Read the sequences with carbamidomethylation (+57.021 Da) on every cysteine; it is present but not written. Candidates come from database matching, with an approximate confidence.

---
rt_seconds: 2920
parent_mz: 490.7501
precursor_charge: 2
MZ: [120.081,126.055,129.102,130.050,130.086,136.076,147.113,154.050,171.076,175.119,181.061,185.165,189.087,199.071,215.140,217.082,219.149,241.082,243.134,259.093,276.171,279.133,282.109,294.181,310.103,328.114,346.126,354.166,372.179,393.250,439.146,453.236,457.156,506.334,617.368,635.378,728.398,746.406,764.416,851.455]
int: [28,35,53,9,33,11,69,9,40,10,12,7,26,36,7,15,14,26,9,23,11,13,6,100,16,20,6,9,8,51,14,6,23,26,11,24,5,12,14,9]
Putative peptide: ESEEIVFK
Confidence: very strong
Modifications: none; Elemental formula: C44H69N9O16; Mass error: -0.6 ppm; Explained intensity: 76%; Bond coverage: 7 of 7; From protein: DNA/RNA-binding protein Alba-like domain-containing protein (A0A3Q7G8C8); Position in protein: 44-51; Organism: Solanum lycopersicum; Observed mass: 979.486 Da
Peak labels: imm F 120.081 | y1-H2O 129.102 | y1-NH3 130.086 | y1 147.113 | a2 189.087 | b2-H2O 199.071 | int. EI-CO 215.140 | b2 217.082 | int. EE-H2O 241.082 | int. EI 243.134 | int. EE 259.093 | y2-H2O 276.171 | y2 294.181 | b3-H2O 328.114 | b3 346.126 | int. EEI-H2O 354.166 | int. EEI 372.179 | y3 393.250 | b4-H2O 457.156 | y4 506.334 | y5-H2O 617.368 | y5 635.378 | y6-H2O 746.406 | y6 764.416 | y7 851.455

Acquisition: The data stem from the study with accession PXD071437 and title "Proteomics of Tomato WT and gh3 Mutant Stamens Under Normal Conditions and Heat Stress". The sample was sourced from Solanum lycopersicum. Digestion was done with trypsin. These spectra were measured on Q Exactive.